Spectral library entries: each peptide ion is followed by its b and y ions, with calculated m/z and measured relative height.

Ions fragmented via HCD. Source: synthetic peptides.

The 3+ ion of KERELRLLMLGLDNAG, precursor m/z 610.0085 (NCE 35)
<pre>
147.076 0.13 [y2];
261.119 0.01 [y3];
406.741 0.02 [b6(2+)];
414.246 0.01 [b3];
519.825 0.07 [b8(2+)];
543.289 0.02 [b4];
585.345 0.28 [b9(2+)];
641.887 0.18 [b10(2+)];
670.398 0.79 [b11(2+)];
726.940 0.30 [b12(2+)];
784.453 1.00 [b13(2+)];
841.475 0.69 [b14(2+)]
</pre>

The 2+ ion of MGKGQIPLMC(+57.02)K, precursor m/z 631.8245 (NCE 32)
<pre>
147.113 0.13 [y1];
189.069 0.02 [b2];
307.143 0.44 [y2];
317.164 0.08 [b3];
356.694 0.03 [b7(2+)];
374.186 0.07 [b4];
413.236 0.02 [b8(2+)];
438.184 0.23 [y3];
502.244 0.13 [b5];
537.794 0.18 [y9(2+)];
551.268 0.05 [y4];
566.304 0.18 [y10(2+)];
615.328 0.24 [b6];
648.321 1.00 [y5];
712.381 0.03 [b7];
761.405 0.18 [y6];
825.465 0.09 [b8];
889.463 0.06 [y7];
946.485 0.35 [y8];
956.506 0.08 [b9];
1074.580 0.02 [y9];
1116.536 0.02 [b10];
1131.601 0.07 [y10]
</pre>

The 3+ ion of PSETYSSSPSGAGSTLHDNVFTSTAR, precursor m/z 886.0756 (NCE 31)
<pre>
175.119 0.10 [y1];
185.092 0.33 [b2];
246.156 0.04 [y2];
314.135 0.35 [b3];
347.204 0.05 [y3];
415.182 0.37 [b4];
434.236 0.10 [y4];
535.283 0.15 [y5];
574.278 0.22 [y10(2+)];
578.246 0.12 [b5];
630.820 0.04 [y11(2+)];
665.278 0.06 [b6];
681.344 0.04 [y12(2+)];
682.352 0.28 [y6];
724.860 0.05 [y13(2+)];
752.310 0.03 [b7];
753.371 0.13 [y14(2+)];
781.420 0.08 [y7];
788.889 0.06 [y15(2+)];
817.400 0.15 [y16(2+)];
823.868 0.01 [b17(2+)];
839.342 0.04 [b8];
860.916 0.09 [y17(2+)];
881.382 0.03 [b18(2+)];
895.463 0.28 [y8];
909.442 1.00 [y18(2+)];
938.403 0.01 [b19(2+)];
952.958 0.33 [y19(2+)];
996.474 0.31 [y20(2+)];
1010.490 0.34 [y9];
1039.990 0.57 [y21(2+)];
1121.522 0.24 [y22(2+)];
1147.549 0.38 [y10];
1172.046 0.15 [y23(2+)];
1236.567 0.07 [y24(2+)];
1260.633 0.10 [y11];
1280.083 0.10 [y25(2+)];
1361.681 0.08 [y12];
1448.713 0.05 [y13];
1505.734 0.10 [y14];
1576.771 0.02 [y15];
1633.793 0.04 [y16];
1720.825 0.02 [y17];
1817.878 0.04 [y18]
</pre>

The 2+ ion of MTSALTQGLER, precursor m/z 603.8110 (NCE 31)
<pre>
175.119 0.14 [y1];
233.095 0.32 [b2];
301.666 0.01 [y5(2+)];
304.162 0.06 [y2];
320.127 0.04 [b3];
352.190 0.02 [y6(2+)];
391.165 0.08 [b4];
408.732 0.03 [y7(2+)];
417.246 0.03 [y3];
444.251 0.01 [y8(2+)];
474.267 0.29 [y4];
487.767 0.01 [y9(2+)];
504.249 0.03 [b5];
538.291 0.01 [y10(2+)];
602.326 0.29 [y5];
605.296 0.01 [b6];
703.373 1.00 [y6];
790.376 0.01 [b8];
816.457 0.51 [y7];
887.495 0.28 [y8];
903.460 0.01 [b9];
974.527 0.87 [y9];
1075.574 0.21 [y10]
</pre>

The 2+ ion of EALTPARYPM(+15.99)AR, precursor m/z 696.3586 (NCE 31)
<pre>
175.119 0.87 [y1];
201.087 0.81 [b2];
246.156 0.29 [y2];
314.171 0.60 [b3];
415.219 0.34 [b4];
489.253 0.24 [y8(2+)];
490.244 0.23 [y4];
512.271 0.08 [b5];
539.777 0.10 [y9(2+)];
596.319 0.06 [y10(2+)];
631.837 1.00 [y11(2+)];
653.308 0.17 [y5];
739.410 0.24 [b7];
902.473 0.16 [b8];
977.499 0.07 [y8];
1217.598 0.17 [b11]
</pre>

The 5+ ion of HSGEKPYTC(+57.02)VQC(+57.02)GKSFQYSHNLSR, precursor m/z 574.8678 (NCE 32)
<pre>
175.119 0.24 [y1];
225.098 0.13 [b2];
262.151 0.16 [y2];
313.672 0.44 [y5(2+)];
357.188 0.09 [y6(2+)];
375.235 0.33 [y3];
438.720 0.12 [y7(2+)];
450.714 0.08 [b8(2+)];
489.278 1.00 [y4];
502.749 0.13 [y8(2+)];
530.729 0.13 [b9(2+)];
539.257 0.13 [b5];
571.271 0.43 [y14(3+)];
576.283 0.24 [y9(2+)];
580.264 0.16 [b10(2+)];
604.293 0.14 [y15(3+)];
619.799 0.44 [y10(2+)];
626.337 0.53 [y5];
644.293 0.12 [b11(2+)];
657.637 0.37 [y16(3+)];
712.357 0.37 [y12(2+)];
713.369 0.53 [y6];
724.308 0.12 [b12(2+)];
745.674 0.12 [y18(3+)];
792.373 0.56 [y13(2+)];
856.402 0.21 [y14(2+)];
876.432 0.41 [y7];
905.936 0.17 [y15(2+)];
985.952 0.22 [y16(2+)];
1004.491 0.15 [y8];
1238.591 0.11 [y10]
</pre>

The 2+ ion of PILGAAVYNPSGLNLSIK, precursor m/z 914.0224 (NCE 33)
<pre>
147.113 0.15 [y1];
211.144 0.92 [b2];
260.197 0.06 [y2];
324.228 0.30 [b3];
347.229 0.14 [y3];
381.250 0.31 [b4];
452.287 0.34 [b5];
523.324 0.56 [b6];
574.356 0.24 [y5];
622.392 0.22 [b7];
744.461 0.16 [y7];
785.456 0.07 [b8];
928.546 1.00 [y9];
1042.589 0.38 [y10];
1205.652 0.46 [y11];
1304.721 0.22 [y12];
1375.758 0.19 [y13];
1616.901 0.12 [y16]
</pre>